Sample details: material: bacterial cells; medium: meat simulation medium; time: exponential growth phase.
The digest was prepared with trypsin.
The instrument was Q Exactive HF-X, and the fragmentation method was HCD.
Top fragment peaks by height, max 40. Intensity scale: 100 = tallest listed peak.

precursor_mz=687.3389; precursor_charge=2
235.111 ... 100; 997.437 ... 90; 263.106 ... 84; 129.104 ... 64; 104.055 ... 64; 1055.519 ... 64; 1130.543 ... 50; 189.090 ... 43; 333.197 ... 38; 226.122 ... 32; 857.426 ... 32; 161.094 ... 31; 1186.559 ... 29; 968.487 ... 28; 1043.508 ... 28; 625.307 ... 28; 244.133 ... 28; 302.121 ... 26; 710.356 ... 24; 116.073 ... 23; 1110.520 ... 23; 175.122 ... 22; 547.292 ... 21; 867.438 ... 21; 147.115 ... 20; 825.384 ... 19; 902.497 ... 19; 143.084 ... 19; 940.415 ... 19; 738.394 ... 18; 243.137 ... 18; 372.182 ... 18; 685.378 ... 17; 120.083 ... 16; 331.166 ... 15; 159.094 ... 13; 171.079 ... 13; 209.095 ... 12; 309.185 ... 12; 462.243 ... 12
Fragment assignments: 175.122 [y1 +R] | 685.378 [y5] | 857.426 [y7 +GD] | 1043.508 [y8 +W] | 1130.543 [y9 +S] | 244.133 [b2 +DK] | 331.166 [b3 +S] | 226.122 [b2-H2O] | 120.083 [imm F] | 159.094 [imm W]
ID: DKSWGDYFVTR
Reliability: secure, 99%
Molecular formula: C63H88N16O19; Monoisotopic mass: 1372.6412 Da; Mass error: +16.1 ppm; Share of listed intensity explained: 20%; Bonds covered: 5 of 10; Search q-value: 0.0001; Protein: Penicillin-binding transpeptidase domain-containing protein (CNY62_03105, A0A1D2LX13); Measured neutral mass: 1372.663 Da; Order not shown by the fragments: D1-K2, G5-D6, Y7-T10
Another precursor seems to contribute: STMSTEIYEWK, charge 2, m/z 687.82; its peaks: 147.115 [y1] | 189.090 [b2] | 333.197 [y2] | 462.243 [y3] | 625.307 [y4] | 738.394 [y5] | 867.438 [y6] | 968.487 [y7] | 1055.519 [y8] | 1186.559 [y9]